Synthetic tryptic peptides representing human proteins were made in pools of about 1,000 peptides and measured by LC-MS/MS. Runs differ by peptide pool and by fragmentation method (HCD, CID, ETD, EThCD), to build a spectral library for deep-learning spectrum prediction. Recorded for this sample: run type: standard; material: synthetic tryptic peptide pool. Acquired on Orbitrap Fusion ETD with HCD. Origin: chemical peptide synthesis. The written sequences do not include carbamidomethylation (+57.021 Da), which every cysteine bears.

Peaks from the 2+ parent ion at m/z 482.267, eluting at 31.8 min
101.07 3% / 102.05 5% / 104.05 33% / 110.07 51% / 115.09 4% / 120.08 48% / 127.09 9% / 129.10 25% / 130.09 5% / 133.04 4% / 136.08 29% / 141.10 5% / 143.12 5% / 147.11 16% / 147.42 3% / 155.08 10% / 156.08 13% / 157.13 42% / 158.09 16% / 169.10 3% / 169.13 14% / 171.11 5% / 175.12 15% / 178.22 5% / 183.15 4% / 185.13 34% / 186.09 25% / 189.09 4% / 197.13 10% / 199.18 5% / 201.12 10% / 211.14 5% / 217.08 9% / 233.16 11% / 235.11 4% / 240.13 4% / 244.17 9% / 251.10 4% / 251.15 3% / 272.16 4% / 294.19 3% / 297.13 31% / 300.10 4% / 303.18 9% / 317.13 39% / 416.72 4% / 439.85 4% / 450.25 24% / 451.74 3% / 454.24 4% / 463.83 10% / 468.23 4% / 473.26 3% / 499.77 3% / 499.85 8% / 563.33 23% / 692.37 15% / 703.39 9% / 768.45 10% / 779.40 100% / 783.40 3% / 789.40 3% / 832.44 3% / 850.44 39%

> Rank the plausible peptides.
LASELFQR (99%)

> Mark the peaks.
175.12 (y1 +R); 303.18 (y2 +Q); 450.25 (y3 +F); 563.33 (y4 +L); 692.37 (y5 +E); 779.40 (y6 +S); 850.44 (y7 +A); 185.13 (b2 +LA); 272.16 (b3 +S); 158.09 (y1-NH3); 832.44 (y7-H2O); 416.72 (y7-H2O++); 157.13 (a2); 244.17 (a3); 473.26 (p-H2O++); 189.09 (internal SE-CO); 217.08 (internal SE); 101.07 (immonium Q); 102.05 (immonium E); 120.08 (immonium F)

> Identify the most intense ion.
The peak at m/z 779.40 is assigned to y6, which represents the last 6 residues (SELFQR), charge 1+.

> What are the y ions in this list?
y1, y2, y3, y4, y5, y6 and y7.

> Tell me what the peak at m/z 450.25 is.
m/z 450.25 is identified as y3, representing the last 3 residues (FQR), charge 1+.

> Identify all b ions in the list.
b2 and b3.